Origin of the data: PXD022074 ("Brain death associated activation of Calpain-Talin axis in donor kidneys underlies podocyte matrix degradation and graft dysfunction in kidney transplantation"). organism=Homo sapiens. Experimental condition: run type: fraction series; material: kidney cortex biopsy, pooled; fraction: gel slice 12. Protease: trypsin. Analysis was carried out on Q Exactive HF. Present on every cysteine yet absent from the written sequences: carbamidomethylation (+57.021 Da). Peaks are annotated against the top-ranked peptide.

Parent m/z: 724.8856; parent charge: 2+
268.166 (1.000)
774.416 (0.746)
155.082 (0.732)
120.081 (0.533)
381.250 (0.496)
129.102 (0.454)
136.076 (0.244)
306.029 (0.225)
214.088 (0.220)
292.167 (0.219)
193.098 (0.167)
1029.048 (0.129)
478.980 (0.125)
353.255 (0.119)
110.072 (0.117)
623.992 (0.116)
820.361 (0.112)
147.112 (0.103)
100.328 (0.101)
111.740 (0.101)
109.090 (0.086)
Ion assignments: imm. F (120.081) | y1-H2O (129.102) | y1 (147.112) | b2 (155.082) | b3 (268.166) | a4 (353.255) | b4 (381.250) | y7 (774.416)
Suggested sequence: (+26)-AGLIFM(ox)PGTIQMK [0.40]
Neutral mass: 1447.757 Da